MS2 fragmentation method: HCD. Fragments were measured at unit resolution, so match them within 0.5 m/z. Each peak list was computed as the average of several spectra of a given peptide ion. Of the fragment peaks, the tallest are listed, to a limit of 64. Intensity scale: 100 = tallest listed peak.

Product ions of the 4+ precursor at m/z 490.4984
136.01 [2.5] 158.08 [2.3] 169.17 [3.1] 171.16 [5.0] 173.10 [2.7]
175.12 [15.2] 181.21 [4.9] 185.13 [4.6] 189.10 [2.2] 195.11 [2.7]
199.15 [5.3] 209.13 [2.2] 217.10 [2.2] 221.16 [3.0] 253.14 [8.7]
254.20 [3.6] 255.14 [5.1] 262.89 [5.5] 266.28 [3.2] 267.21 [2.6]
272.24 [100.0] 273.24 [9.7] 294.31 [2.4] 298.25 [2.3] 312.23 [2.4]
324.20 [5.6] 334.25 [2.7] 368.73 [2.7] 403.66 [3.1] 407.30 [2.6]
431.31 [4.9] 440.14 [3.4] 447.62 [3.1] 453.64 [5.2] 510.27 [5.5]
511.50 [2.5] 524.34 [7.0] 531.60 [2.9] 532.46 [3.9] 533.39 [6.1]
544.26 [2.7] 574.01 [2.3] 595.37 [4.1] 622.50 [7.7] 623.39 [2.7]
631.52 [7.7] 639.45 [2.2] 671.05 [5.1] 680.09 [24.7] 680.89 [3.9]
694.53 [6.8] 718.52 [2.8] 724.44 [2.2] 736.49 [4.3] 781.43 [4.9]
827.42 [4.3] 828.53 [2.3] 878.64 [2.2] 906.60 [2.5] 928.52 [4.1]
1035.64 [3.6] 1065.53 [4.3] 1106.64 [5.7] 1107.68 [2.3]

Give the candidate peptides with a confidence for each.
ESLPPVHTFGLGEAHDPR
Posterior probability: 99%

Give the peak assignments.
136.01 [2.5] [unassigned] 158.08 [2.3] [unassigned] 169.17 [3.1] [unassigned] 171.16 [5.0] [unassigned] 173.10 [2.7] [unassigned]
175.12 [15.2] [y1] 181.21 [4.9] [unassigned] 185.13 [4.6] [unassigned] 189.10 [2.2] [a2] 195.11 [2.7] [unassigned]
199.15 [5.3] [b2-H2O] 209.13 [2.2] [unassigned] 217.10 [2.2] [b2] 221.16 [3.0] [unassigned] 253.14 [8.7] [unassigned]
254.20 [3.6] [unassigned] 255.14 [5.1] [unassigned] 262.89 [5.5] [unassigned] 266.28 [3.2] [unassigned] 267.21 [2.6] [unassigned]
272.24 [100.0] [y2] 273.24 [9.7] [unassigned] 294.31 [2.4] [unassigned] 298.25 [2.3] [unassigned] 312.23 [2.4] [unassigned]
324.20 [5.6] [unassigned] 334.25 [2.7] [unassigned] 368.73 [2.7] [unassigned] 403.66 [3.1] [unassigned] 407.30 [2.6] [unassigned]
431.31 [4.9] [unassigned] 440.14 [3.4] [unassigned] 447.62 [3.1] [unassigned] 453.64 [5.2] [unassigned] 510.27 [5.5] [unassigned]
511.50 [2.5] [unassigned] 524.34 [7.0] [unassigned] 531.60 [2.9] [unassigned] 532.46 [3.9] [unassigned] 533.39 [6.1] [b10++]
544.26 [2.7] [unassigned] 574.01 [2.3] [unassigned] 595.37 [4.1] [y5] 622.50 [7.7] [unassigned] 623.39 [2.7] [unassigned]
631.52 [7.7] [unassigned] 639.45 [2.2] [unassigned] 671.05 [5.1] [unassigned] 680.09 [24.7] [unassigned] 680.89 [3.9] [unassigned]
694.53 [6.8] [unassigned] 718.52 [2.8] [unassigned] 724.44 [2.2] [y6] 736.49 [4.3] [unassigned] 781.43 [4.9] [y7]
827.42 [4.3] [unassigned] 828.53 [2.3] [unassigned] 878.64 [2.2] [unassigned] 906.60 [2.5] [unassigned] 928.52 [4.1] [unassigned]
1035.64 [3.6] [unassigned] 1065.53 [4.3] [b10] 1106.64 [5.7] [unassigned] 1107.68 [2.3] [unassigned]

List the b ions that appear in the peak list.
b2 and b10.

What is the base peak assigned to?
m/z 272.24 corresponds to y2, i.e. the last 2 residues (PR), charge 1+.

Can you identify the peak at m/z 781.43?
m/z 781.43 is labelled y7, which refers to the last 7 residues (GEAHDPR), charge 1+.